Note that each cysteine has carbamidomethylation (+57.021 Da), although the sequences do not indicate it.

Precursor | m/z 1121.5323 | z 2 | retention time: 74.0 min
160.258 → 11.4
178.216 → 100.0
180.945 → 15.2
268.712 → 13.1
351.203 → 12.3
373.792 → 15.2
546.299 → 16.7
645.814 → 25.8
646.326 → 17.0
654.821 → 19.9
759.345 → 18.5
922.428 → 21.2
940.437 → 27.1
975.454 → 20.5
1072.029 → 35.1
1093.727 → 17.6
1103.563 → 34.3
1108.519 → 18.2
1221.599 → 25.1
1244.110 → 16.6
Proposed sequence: HSASVGHTYPAISVVSTDDDLA
Confidence in the match: 0.60
Runners-up: none of these [0.40]
Observed mass: 2241.050 Da
Assignments: b13-H2O 2+ = 645.814, b13 2+ = 654.821, b8-H2O = 759.345, b9-H2O = 922.428, b9 = 940.437, b11 = 1108.519, b12 = 1221.599

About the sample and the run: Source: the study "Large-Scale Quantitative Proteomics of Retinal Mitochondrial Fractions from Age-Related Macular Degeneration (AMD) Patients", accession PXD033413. The sample was prepared from Homo sapiens. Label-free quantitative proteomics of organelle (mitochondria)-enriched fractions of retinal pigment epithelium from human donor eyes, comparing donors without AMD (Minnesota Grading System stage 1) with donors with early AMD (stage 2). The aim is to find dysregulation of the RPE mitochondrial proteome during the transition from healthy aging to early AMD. The sample: material: retinal pigment epithelium, organelle-enriched fraction; clinical group: early AMD (Minnesota Grading System stage 2). The enzyme used for digestion was trypsin. Measurements were performed with Orbitrap Fusion Lumos as the instrument.